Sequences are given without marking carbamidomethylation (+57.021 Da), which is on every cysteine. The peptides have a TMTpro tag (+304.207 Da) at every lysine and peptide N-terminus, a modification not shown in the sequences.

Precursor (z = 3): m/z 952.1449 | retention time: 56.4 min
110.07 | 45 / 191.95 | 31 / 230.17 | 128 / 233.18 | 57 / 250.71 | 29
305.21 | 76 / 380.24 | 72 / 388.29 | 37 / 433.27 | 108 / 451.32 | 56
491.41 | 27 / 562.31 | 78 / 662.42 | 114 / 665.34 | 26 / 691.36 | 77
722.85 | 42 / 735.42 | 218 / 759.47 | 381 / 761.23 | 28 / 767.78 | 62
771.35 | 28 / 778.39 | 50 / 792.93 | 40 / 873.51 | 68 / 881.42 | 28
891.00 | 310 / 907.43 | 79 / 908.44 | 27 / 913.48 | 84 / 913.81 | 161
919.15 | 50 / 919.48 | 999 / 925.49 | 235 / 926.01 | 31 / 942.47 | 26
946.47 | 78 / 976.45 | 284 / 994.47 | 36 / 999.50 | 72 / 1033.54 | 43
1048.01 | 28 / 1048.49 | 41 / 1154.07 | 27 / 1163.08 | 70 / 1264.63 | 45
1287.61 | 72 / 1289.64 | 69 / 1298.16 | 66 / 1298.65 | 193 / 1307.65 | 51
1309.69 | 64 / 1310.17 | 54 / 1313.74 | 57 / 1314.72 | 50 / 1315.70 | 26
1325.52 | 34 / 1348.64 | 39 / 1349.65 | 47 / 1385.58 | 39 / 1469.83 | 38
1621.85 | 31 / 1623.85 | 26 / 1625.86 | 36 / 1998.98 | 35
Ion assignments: 305.21 [whole tag], 380.24 [y4^2], 433.27 [b1], 451.32 [y1], 562.31 [b2], 662.42 [y3], 691.36 [b3], 735.42 [y10^2], 759.47 [y4], 771.35 [b10^2], 778.39 [b4], 792.93 [y11^2], 873.51 [y5], 891.00 [y13^2], 907.43 [b5], 919.48 [p-H3PO4^3], 942.47 [b14-H3PO4^2], 946.47 [p-NH3^3], 976.45 [b6-H3PO4], 999.50 [b15-H3PO4^2], 1033.54 [y16-H3PO4^2], 1048.01 [b16-H3PO4^2], 1048.49 [b15^2], 1287.61 [b9-H3PO4], 1313.74 [y9], 1385.58 [b9], 1469.83 [y10]
Top hit: QEESES[+79.9663]PVDRPLTENPPNK - 99%
Mass error: +3.0 ppm
Protein: SRSF protein kinase 1 (Srpk1, O70551)
Stretches of unproven order: P7-V8, P11-E14, P17-N18

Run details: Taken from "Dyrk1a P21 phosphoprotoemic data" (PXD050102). The origin of the sample is Mus musculus. Sample conditions: material: whole brain; time: postnatal day 21; extract: phosphopeptide immunoaffinity enrichment. Digestion: trypsin. For these measurements the instrument was Orbitrap Fusion and fragmentation was done by HCD.